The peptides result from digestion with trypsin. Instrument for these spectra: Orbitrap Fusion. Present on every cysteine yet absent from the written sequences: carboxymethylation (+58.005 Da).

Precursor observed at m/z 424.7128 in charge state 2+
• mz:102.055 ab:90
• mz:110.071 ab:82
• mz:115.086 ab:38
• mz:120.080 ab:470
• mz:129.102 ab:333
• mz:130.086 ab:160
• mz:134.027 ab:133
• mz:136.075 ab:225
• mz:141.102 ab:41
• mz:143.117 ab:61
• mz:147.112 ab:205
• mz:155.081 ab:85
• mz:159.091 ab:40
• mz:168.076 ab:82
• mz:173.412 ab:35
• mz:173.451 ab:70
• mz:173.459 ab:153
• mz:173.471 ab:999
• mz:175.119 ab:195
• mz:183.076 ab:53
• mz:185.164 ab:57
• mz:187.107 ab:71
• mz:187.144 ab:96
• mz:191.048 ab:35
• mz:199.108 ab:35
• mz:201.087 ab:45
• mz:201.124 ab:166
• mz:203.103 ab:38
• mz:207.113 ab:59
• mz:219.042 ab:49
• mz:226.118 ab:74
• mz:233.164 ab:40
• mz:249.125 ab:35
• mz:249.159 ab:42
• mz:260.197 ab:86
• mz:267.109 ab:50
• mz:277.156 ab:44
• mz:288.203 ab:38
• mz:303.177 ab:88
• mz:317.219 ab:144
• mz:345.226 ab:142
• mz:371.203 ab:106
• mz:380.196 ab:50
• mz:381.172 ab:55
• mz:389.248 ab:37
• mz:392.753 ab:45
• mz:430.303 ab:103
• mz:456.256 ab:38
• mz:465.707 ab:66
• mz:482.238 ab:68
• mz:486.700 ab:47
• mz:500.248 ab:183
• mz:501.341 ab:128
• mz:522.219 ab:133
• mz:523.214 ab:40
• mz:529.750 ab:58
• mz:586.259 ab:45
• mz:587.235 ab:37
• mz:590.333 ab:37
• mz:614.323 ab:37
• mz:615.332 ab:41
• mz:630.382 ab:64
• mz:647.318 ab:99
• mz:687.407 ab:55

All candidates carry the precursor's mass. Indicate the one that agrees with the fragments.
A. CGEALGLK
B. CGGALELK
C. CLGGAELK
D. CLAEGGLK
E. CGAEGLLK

Answer: A
A count of matched b and y ions gives 8 for A, 5 for B, 3 for C, 4 for D and 6 for E.

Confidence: 99%
Ion assignments:
  147.112 y1 +K
  260.197 y2 +L
  317.219 y3 +G
  430.303 y4 +L
  501.341 y5 +A
  630.382 y6 +E
  687.407 y7 +G
  219.042 b2 +CG
  129.102 y1-H2O
  130.086 y1-NH3
  134.027 a1
  191.048 a2
  102.055 imm E